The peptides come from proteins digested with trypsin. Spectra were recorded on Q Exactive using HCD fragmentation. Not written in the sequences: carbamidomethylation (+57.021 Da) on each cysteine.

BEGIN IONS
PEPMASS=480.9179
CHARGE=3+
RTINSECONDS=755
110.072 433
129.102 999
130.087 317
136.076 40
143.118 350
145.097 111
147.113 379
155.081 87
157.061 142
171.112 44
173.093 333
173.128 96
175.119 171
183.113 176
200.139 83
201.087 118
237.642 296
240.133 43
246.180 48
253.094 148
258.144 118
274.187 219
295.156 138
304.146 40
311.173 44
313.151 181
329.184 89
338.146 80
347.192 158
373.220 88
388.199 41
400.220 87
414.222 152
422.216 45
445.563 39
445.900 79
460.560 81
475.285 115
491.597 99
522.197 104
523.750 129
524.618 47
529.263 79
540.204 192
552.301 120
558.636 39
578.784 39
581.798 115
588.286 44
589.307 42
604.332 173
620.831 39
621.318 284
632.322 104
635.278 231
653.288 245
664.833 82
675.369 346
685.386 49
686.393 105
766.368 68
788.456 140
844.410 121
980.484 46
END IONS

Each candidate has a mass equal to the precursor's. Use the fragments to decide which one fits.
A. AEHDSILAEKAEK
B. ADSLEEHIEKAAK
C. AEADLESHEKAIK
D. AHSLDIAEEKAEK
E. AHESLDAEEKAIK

A, that is, AEHDSILAEKAEK. Matches (b and y ions) = 13 for A, 2 for B, 3 for C, 4 for D and 5 for E.

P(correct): 0.99
Assignments: 129.102 is y1-18, 110.072 is imm(H), 147.113 is y1, 675.369 is y6, 173.093 is a2, 130.087 is y1-17, 653.288 is b6, 635.278 is b6-18, 540.204 is b5, 604.332 is y5, 347.192 is y3, 414.222 is y11^3, 253.094 is internal HD, 788.456 is y7, 552.301 is y10^2, 201.087 is b2, 258.144 is y2-18, 475.285 is y4, 522.197 is b5-18, 329.184 is y3-18, 400.220 is internal AEKA, 200.139 is internal KA, 338.146 is b3, 766.368 is b7, 620.831 is y11^2